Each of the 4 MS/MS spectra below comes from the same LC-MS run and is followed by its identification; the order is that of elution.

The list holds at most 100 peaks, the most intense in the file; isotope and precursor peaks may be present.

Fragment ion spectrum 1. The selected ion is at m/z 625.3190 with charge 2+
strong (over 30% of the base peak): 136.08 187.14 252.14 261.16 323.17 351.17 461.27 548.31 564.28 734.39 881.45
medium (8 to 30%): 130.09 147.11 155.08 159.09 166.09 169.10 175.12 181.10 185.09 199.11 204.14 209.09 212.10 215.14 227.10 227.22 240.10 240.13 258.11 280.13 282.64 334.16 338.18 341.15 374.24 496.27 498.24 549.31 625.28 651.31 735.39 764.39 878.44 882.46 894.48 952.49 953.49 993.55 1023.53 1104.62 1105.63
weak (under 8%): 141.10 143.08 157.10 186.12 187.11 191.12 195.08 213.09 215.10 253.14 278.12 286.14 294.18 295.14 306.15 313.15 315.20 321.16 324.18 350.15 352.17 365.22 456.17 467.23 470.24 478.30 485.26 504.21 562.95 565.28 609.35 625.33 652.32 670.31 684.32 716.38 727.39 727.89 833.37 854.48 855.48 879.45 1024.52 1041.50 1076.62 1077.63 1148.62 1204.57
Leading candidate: EPAAFWSSLGGK [probable]
Matched peaks: [(130.09, "y1-NH3"), (141.10, "int PA-CO"), (143.08, "int AA"), (147.11, "y1"), (159.09, "immonium W"), (169.10, "int PA"), (186.12, "y2-H2O"), (187.11, "y2-NH3"), (199.11, "a2"), (204.14, "y2"), (209.09, "b2-H2O"), (227.10, "b2"), (240.13, "int PAA"), (261.16, "y3"), (280.13, "b3-H2O"), (334.16, "int FW"), (351.17, "b4-H2O"), (352.17, "b4-H2O isotope"), (374.24, "y4"), (461.27, "y5"), (498.24, "b5-H2O"), (548.31, "y6"), (549.31, "y6 isotope"), (684.32, "b6-H2O"), (716.38, "y7-H2O"), (734.39, "y7"), (735.39, "y7 isotope"), (881.45, "y8"), (882.46, "y8 isotope"), (952.49, "y9"), (953.49, "y9 isotope"), (1023.53, "y10")]

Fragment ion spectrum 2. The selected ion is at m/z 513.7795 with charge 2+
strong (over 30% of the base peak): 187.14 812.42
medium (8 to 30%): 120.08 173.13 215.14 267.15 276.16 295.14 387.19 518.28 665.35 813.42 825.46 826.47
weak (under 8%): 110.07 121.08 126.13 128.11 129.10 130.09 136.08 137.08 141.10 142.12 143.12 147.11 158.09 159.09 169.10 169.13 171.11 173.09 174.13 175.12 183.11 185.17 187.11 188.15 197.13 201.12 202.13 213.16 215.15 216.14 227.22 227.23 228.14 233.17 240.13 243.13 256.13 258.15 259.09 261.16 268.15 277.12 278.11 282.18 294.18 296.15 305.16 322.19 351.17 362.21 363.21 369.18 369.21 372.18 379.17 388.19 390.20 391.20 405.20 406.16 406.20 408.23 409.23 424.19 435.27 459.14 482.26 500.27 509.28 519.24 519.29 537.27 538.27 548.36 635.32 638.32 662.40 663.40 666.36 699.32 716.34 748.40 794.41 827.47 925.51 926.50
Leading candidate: TLFFLEEK [confident]
Matched peaks: [(120.08, "immonium F"), (121.08, "immonium F isotope"), (129.10, "y1-H2O"), (130.09, "y1-NH3"), (147.11, "y1"), (187.14, "a2"), (188.15, "a2 isotope"), (197.13, "b2-H2O"), (215.14, "b2"), (216.14, "b2 isotope"), (233.17, "int LF-CO"), (243.13, "int LE"), (258.15, "y2-H2O"), (259.09, "int EE"), (261.16, "int LF"), (267.15, "int FF-CO"), (268.15, "int FF-CO isotope"), (276.16, "y2"), (295.14, "int FF"), (296.15, "int FF isotope"), (362.21, "b3"), (372.18, "int LEE"), (387.19, "y3-H2O"), (388.19, "y3-H2O isotope"), (390.20, "int FLE"), (405.20, "y3"), (406.20, "y3 isotope"), (408.23, "int LFF"), (409.23, "int LFF isotope"), (500.27, "y4-H2O"), (509.28, "b4"), (518.28, "y4"), (519.24, "int FLEE"), (519.29, "y4 isotope"), (537.27, "int FFLE"), (538.27, "int FFLE isotope"), (665.35, "y5"), (666.36, "y5 isotope"), (794.41, "y6-H2O"), (812.42, "y6"), (813.42, "y6 isotope"), (925.51, "y7"), (926.50, "y7 isotope")]
Likely co-fragmented peptide: TVYNLLFR, 2+, precursor 513.29. Ions: y1 175.12, b2 201.12, y2 322.19, y3 435.27, y4 548.36, y5 662.40, y6 825.46

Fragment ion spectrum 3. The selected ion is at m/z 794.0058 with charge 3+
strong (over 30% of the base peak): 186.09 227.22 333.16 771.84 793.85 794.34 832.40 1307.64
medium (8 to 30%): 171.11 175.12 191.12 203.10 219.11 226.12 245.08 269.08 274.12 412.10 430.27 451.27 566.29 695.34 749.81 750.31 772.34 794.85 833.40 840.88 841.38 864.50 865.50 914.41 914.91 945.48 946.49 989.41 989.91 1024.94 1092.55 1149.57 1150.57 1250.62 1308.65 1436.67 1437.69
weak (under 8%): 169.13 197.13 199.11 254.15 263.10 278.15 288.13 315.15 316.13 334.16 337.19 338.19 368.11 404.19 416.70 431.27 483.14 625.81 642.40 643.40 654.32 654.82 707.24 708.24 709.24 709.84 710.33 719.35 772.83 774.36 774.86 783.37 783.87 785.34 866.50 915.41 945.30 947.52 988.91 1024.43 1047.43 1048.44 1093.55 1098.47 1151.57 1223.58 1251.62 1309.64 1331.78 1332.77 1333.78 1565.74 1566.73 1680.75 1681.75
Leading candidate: NAFAC[+45.9877]FDEEGTGFIHEDYLR [probable]
Matched peaks: [(175.12, "y1"), (186.09, "b2"), (191.12, "int AF-CO"), (219.11, "int AF"), (245.08, "int DE"), (263.10, "int FD"), (315.15, "b3-H2O"), (316.13, "b3-NH3"), (333.16, "b3"), (334.16, "b3 isotope"), (368.11, "int FAC[+45.9877]"), (404.19, "b4"), (412.10, "int C[+45.9877]FD"), (416.70, "y6++"), (451.27, "y3"), (483.14, "int AC[+45.9877]FD"), (566.29, "y4"), (625.81, "y10++"), (654.32, "y11++"), (654.82, "y11++ isotope"), (695.34, "y5"), (709.84, "y12-H2O++"), (710.33, "y12-H2O++ isotope"), (774.36, "y13-H2O++"), (774.86, "y13-H2O++ isotope"), (783.37, "y13++"), (783.87, "y13++ isotope"), (832.40, "y6"), (833.40, "y6 isotope"), (840.88, "y14++"), (841.38, "y14++ isotope"), (914.41, "y15++"), (914.91, "y15++ isotope"), (915.41, "y15++ 2nd isotope"), (945.48, "y7"), (946.49, "y7 isotope"), (988.91, "y16++"), (989.41, "y16++ isotope"), (989.91, "y16++ 2nd isotope"), (1024.43, "y17++"), (1024.94, "y17++ isotope"), (1092.55, "y8"), (1093.55, "y8 isotope"), (1149.57, "y9"), (1150.57, "y9 isotope"), (1151.57, "y9 2nd isotope"), (1250.62, "y10"), (1251.62, "y10 isotope"), (1307.64, "y11"), (1308.65, "y11 isotope"), (1565.74, "y13"), (1566.73, "y13 isotope"), (1680.75, "y14"), (1681.75, "y14 isotope")]

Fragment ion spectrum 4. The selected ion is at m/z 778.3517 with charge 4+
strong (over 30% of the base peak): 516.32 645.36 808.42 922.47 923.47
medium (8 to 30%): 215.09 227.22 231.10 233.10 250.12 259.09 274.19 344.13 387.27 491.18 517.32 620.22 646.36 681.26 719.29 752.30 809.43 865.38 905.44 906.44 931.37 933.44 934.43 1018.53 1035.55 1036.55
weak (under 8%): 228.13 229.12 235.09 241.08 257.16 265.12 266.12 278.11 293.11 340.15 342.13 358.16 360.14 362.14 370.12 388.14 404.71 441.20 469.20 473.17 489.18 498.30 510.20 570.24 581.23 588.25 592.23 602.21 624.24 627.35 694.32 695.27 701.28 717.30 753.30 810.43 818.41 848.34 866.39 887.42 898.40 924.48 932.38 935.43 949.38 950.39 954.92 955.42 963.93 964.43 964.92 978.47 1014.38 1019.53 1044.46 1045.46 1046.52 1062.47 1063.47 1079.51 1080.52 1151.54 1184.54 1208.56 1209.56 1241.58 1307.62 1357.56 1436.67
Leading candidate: MTEEEVETLLAGHEDANGC[+45.9877]INYEELVR [probable]
Matched peaks: [(215.09, "b2-H2O"), (228.13, "int IN"), (229.12, "int EV"), (231.10, "int TE"), (233.10, "b2"), (241.08, "int EE-H2O"), (250.12, "int NY-CO"), (257.16, "y2-NH3"), (259.09, "int EE"), (265.12, "int YE-CO"), (266.12, "int AGH"), (274.19, "y2"), (278.11, "int NY"), (293.11, "int YE"), (340.15, "int EEV-H2O"), (342.13, "int TEE-H2O"), (344.13, "b3-H2O"), (358.16, "int EEV"), (360.14, "int TEE"), (362.14, "b3"), (370.12, "int EEE-H2O"), (387.27, "y3"), (388.14, "int EEE"), (404.71, "y6++"), (473.17, "b4-H2O"), (489.18, "int TEEE"), (491.18, "b4"), (498.30, "y4-H2O"), (516.32, "y4"), (517.32, "y4 isotope"), (592.23, "a5"), (602.21, "b5-H2O"), (620.22, "b5"), (627.35, "y5-H2O"), (645.36, "y5"), (646.36, "y5 isotope"), (701.28, "b6-H2O"), (719.29, "b6"), (808.42, "y6"), (809.43, "y6 isotope"), (810.43, "y6 2nd isotope"), (848.34, "b7"), (905.44, "y7-NH3"), (906.44, "y7-NH3 isotope"), (922.47, "y7"), (923.47, "y7 isotope"), (924.48, "y7 2nd isotope"), (931.37, "b8-H2O"), (932.38, "b8-H2O isotope"), (949.38, "b8"), (950.39, "b8 isotope"), (954.92, "b18-H2O++"), (955.42, "b18-NH3++"), (963.93, "b18++"), (964.43, "b18++ isotope"), (964.92, "b18++ 2nd isotope"), (1018.53, "y8-NH3"), (1019.53, "y8-NH3 isotope"), (1035.55, "y8"), (1036.55, "y8 isotope"), (1044.46, "b9-H2O"), (1045.46, "b9-H2O isotope"), (1062.47, "b9"), (1063.47, "b9 isotope"), (1184.54, "y9"), (1241.58, "y10")]

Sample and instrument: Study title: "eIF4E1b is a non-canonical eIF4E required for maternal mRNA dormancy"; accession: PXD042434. The biological source of the sample is Danio rerio. The peptides come from proteins digested with trypsin. Ion dissociation was performed by HCD.